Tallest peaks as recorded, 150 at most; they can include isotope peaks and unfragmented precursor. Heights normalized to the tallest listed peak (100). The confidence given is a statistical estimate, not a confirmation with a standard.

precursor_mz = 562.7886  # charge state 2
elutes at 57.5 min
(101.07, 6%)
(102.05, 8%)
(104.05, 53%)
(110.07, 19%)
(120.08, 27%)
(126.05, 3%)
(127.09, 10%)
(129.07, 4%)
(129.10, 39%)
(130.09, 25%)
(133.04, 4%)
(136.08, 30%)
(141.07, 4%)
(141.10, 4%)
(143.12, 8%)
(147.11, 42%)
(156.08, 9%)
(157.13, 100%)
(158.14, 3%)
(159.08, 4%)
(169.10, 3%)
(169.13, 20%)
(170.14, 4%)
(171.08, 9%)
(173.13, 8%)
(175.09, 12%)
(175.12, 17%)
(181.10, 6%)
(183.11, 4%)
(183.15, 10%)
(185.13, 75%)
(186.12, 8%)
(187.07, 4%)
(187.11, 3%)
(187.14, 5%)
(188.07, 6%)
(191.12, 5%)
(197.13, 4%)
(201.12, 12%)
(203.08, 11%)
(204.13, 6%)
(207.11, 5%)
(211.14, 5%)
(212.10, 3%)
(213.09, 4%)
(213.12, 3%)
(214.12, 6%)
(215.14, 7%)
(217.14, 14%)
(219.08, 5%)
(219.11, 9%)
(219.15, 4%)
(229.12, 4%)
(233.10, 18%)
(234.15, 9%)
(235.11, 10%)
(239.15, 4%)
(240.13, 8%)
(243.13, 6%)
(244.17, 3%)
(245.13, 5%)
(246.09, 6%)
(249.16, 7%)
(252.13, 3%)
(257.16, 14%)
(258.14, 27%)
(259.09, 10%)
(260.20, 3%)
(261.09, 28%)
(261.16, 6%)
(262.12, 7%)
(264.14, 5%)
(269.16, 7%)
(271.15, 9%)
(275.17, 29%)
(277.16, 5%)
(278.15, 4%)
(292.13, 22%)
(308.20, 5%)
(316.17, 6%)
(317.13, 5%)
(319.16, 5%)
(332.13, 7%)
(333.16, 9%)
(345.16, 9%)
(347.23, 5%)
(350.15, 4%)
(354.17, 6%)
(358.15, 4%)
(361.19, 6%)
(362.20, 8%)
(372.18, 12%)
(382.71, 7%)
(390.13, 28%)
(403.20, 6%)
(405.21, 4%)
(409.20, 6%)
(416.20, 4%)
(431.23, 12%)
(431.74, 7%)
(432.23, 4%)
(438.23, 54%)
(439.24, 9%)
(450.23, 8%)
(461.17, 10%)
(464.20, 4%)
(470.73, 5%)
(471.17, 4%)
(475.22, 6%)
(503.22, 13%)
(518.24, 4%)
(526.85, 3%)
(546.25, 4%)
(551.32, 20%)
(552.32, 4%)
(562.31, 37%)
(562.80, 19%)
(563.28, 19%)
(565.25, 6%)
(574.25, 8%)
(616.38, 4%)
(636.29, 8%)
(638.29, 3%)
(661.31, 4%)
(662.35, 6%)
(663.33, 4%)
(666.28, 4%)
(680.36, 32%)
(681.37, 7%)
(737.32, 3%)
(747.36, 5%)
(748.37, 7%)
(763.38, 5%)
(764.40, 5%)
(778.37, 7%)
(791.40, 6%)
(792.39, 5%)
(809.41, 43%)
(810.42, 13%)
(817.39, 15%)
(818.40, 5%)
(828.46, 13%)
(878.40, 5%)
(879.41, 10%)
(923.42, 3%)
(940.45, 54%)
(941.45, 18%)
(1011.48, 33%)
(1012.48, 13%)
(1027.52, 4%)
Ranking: {"LAMEEIYQK": "99%"}
Theoretical neutral mass: 1123.5583 Da; Precursor mass error: +3.8 ppm; Cleavages seen: 8 of 8; Neutral mass: 1123.563 Da; Order taken from the database: none
Matched peaks: [(157.13, "a2"), (185.13, "b2"), (940.45, "y7"), (438.23, "y3"), (104.05, "Imm-M"), (809.41, "y6"), (147.11, "y1"), (129.10, "y1-18"), (1011.48, "y8"), (680.36, "y5"), (136.08, "Imm-Y"), (275.17, "y2"), (261.09, "internal ME"), (390.13, "internal MEE"), (258.14, "y2-17"), (130.09, "y1-17"), (292.13, "internal YQ"), (551.32, "y4"), (941.45, "y7 iso1"), (233.10, "internal ME-28"), (257.16, "y2-18"), (1012.48, "y8 iso1"), (503.22, "internal MEEI"), (372.18, "internal EEI"), (175.09, "internal AM-28"), (203.08, "internal AM"), (259.09, "internal EE"), (461.17, "internal AMEE"), (439.24, "y3 iso1"), (574.25, "b5"), (102.05, "Imm-E"), (332.13, "internal AME"), (215.14, "internal EI-28"), (249.16, "internal IY-28"), (681.37, "y5 iso1"), (101.07, "Imm-Q"), (316.17, "b3"), (791.40, "y6-18"), (354.17, "internal EEI-18"), (243.13, "internal EI"), (662.35, "y5-18"), (277.16, "internal IY"), (470.73, "y7(2+)"), (264.14, "internal YQ-28"), (552.32, "y4 iso1"), (405.21, "internal IYQ"), (158.14, "a2 iso1"), (923.42, "y7-17")]

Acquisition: Organisms in this study: Homo sapiens and Mus musculus. Protein cleavage by trypsin. Instrument: Q Exactive (fragmentation by HCD).